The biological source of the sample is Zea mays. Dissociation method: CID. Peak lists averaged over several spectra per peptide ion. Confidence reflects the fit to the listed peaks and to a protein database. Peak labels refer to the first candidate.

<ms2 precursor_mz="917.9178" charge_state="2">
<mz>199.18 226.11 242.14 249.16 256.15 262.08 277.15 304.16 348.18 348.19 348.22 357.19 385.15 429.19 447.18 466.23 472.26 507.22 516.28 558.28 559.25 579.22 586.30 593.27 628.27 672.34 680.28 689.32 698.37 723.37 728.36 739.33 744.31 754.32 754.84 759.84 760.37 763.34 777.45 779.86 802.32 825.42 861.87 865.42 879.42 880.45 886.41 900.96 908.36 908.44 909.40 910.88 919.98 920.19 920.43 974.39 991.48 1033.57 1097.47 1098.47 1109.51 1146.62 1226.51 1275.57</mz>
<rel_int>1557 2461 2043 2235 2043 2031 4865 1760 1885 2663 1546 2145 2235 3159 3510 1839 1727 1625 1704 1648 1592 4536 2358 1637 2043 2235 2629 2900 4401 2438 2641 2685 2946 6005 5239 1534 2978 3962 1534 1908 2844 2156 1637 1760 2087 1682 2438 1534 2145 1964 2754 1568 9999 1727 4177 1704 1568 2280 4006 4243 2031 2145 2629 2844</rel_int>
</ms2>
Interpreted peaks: 249.16 is a2 | 277.15 is b2 | 348.19 is b3 | 579.22 is y4 | 744.31 is y12^2 | 763.34 is y6 | 779.86 is y13^2 | 908.44 is y7-H2O | 909.40 is b8 | 1097.47 is y9 | 1098.47 is y9 iso1 | 1226.51 is y10
ID: IYAFNEGNYALW[+15.9949]DDK
Confidence: 99%
Next best: none in contention
Calculated mass: 1833.8210 Da | Bonds covered: 7 of 14 | Order taken from the database: I1-Y2, F4-N5, G7-N8, A10-L11, W12-K15